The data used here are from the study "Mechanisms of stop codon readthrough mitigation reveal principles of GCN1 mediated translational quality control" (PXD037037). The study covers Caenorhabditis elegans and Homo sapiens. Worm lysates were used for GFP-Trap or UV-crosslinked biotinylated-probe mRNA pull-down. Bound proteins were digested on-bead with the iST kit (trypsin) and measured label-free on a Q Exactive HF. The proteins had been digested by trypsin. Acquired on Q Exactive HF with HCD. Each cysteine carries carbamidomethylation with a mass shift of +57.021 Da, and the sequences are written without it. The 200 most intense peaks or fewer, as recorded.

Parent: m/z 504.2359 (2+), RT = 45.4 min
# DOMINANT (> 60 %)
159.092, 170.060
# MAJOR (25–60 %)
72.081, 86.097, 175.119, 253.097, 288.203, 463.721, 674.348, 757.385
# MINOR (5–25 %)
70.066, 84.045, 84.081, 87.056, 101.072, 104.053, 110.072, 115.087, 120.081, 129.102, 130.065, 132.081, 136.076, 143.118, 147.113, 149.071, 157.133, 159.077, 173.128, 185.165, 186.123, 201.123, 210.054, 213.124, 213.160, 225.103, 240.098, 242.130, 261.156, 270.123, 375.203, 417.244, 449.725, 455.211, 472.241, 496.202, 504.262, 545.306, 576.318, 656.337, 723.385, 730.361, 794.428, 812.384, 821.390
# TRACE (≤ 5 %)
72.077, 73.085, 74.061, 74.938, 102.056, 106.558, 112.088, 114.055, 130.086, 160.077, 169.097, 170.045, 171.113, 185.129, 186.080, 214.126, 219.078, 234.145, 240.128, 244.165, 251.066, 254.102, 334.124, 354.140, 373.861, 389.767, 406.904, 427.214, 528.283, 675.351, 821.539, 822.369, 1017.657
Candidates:
- WM[Oxidation]EQEIR - 99%
PTMs: oxidation on M2 | Formula: C43H66N12O14S | Precursor error: +3.0 ppm | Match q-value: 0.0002 | Protein match: Putative phospholipase B-like 1 (Y37D8A.2, Q9XWV2) | Location: 131-137 | Taxon: Caenorhabditis elegans
Explained peaks: 175.119 (y1), 288.203 (y2), 417.244 (y3), 545.306 (y4), 674.348 (y5), 821.390 (y6), 334.124 (b2), 528.283 (y4-NH3), 656.337 (y5-H2O), 757.385 (y6-CH4SO), 270.123 (b2-CH4SO), 84.045 (imm. E-H2O), 86.097 (imm. L/I), 101.072 (imm. Q), 102.056 (imm. E), 104.053 (imm. M), 112.088 (imm. R-NH3), 159.092 (imm. W), 675.351 (y5 isotope)